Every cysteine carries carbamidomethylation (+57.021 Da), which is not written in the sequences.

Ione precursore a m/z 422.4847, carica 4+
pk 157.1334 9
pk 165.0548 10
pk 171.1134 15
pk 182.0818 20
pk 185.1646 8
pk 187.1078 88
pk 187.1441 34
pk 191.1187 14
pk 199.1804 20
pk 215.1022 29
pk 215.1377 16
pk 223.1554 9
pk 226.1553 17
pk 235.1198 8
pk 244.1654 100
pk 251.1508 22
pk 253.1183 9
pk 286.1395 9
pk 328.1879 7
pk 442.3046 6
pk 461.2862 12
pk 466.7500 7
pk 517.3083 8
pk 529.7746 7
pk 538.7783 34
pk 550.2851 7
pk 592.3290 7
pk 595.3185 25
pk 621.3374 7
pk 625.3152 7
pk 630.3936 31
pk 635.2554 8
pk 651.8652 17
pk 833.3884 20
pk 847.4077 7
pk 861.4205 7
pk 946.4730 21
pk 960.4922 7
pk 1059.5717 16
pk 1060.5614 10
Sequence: GIDVIISGHTHDVVPK
How sure: 99%
Protein: Sulfur oxidation protein SoxB (soxB, O67671); Protein positions: 299-314; Taxon: Aquifex aeolicus; Measured neutral mass: 1685.910 Da; Stretches of unproven order: G1-I2, S7-G8, H9-D12, P15-K16
Fragment assignments:
- 244.1654: y2
- 538.7783: y10^2
- 595.3185: y11^2
- 226.1553: y2-H2O
- 651.8652: y12^2
- 171.1134: b2
- 286.1395: b3
- 529.7746: y10-H2O^2
- 466.7500: y8^2
- 328.1879: IDV internal
- 442.3046: y4

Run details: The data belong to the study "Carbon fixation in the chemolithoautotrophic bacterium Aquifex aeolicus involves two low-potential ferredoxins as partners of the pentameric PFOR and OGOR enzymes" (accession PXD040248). Species of origin: Aquifex aeolicus. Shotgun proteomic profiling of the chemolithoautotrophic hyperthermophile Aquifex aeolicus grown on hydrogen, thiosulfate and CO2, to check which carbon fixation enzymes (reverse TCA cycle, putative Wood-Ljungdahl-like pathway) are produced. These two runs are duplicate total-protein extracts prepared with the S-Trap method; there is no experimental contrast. The sample: strain: VF5; material: cells; medium: SME mineral medium with thiosulfate under H2/CO2; time: late exponential phase; extract: total protein extract (5% SDS), S-Trap digestion. The digest was prepared with trypsin. Instrument: Q Exactive; fragmentation: HCD.